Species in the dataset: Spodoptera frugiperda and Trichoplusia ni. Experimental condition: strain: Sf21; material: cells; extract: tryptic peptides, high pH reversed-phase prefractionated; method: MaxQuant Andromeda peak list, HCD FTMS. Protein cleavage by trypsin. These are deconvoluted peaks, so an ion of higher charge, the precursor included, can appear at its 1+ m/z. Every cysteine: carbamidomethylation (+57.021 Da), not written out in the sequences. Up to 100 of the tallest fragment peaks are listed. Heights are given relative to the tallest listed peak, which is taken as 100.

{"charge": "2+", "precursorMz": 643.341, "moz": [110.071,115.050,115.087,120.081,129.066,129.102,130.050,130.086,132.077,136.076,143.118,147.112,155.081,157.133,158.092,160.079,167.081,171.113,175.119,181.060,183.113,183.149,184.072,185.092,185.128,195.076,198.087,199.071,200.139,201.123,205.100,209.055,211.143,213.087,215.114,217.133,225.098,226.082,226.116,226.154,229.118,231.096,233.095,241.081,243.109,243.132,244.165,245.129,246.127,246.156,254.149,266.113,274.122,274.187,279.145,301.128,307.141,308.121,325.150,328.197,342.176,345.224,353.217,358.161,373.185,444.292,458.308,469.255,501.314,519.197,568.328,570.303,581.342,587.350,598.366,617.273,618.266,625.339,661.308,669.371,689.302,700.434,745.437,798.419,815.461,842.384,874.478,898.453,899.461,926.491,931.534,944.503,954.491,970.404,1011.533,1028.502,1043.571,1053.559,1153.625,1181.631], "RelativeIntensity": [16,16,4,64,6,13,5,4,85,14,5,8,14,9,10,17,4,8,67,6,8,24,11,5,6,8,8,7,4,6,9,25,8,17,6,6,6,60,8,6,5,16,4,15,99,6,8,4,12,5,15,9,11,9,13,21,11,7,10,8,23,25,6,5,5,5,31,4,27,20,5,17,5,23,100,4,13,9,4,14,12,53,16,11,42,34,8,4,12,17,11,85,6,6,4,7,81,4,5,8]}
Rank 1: NQVEDLELAVR (confidence 99%)
Modified residues: none | Chemical formula: C54H92N16O20 | Bond coverage: 9 of 10 | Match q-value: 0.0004 | Observed mass: 1284.667 Da | Order not fixed by the main ion series: N1-Q2
Peak identities:
m/z 243.109: b2
m/z 944.503: y8
m/z 1043.571: y9
m/z 175.119: y1
m/z 226.082: b2-17
m/z 700.434: y6
m/z 815.461: y7
m/z 458.308: y4
m/z 345.224: y3
m/z 587.350: y5
m/z 342.176: b3
m/z 926.491: y8-18
m/z 325.150: b3-17
m/z 158.092: y1-17
m/z 274.187: y2
m/z 328.197: y3-17
m/z 215.114: a2
m/z 225.098: b2-18
m/z 358.161: internal-EDL
m/z 1153.625: y10-18